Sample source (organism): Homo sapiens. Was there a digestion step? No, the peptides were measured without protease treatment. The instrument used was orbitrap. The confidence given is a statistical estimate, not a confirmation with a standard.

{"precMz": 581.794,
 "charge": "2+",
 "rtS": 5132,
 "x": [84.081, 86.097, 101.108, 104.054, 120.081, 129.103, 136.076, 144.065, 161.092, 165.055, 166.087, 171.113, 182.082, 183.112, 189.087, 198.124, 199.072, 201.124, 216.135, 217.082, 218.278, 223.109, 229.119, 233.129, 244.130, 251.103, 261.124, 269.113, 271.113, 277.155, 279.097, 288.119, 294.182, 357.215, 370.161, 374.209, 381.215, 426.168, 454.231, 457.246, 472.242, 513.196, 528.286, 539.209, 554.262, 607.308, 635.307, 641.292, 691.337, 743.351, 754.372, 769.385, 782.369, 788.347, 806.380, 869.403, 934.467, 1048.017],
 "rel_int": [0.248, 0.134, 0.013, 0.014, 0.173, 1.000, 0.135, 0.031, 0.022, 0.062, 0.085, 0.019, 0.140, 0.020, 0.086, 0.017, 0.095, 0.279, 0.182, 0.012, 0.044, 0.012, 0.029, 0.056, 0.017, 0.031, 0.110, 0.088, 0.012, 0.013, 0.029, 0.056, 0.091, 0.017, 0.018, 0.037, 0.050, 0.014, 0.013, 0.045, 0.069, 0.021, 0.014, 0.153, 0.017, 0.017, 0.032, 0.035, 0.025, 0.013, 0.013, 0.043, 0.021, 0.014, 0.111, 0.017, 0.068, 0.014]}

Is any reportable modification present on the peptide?
No.

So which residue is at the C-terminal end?
F = phenylalanine.

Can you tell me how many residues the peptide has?
Its length is 9 residues.

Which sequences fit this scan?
{"DLKDYFSKF": "secure"}

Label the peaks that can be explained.
201.12  a2
84.08  K-NH3 immonium
120.08  F immonium
136.08  Y immonium
86.10  L/I immonium
806.38  y6
294.18  y2
166.09  y1
472.24  b4
934.47  y7
381.22  y3
635.31  b5
229.12  b2
691.34  y5
782.37  b6
869.40  b7
607.31  a5
357.22  b3
554.26  int(KDYF)
528.29  y4
426.17  int(DYF)
101.11  K immonium
277.16  y2-NH3
454.23  b4-H2O

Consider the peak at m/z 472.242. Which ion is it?
It is b4 at m/z 472.242: the first 4 residues (DLKD), charge 1+.

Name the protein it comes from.
Heterogeneous nuclear ribonucleoprotein D0 (HNRNPD, Q14103), residues 112 to 120.

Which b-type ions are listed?
b2, b3, b4, b5, b6 and b7.

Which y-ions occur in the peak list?
y1, y2, y3, y4, y5, y6 and y7.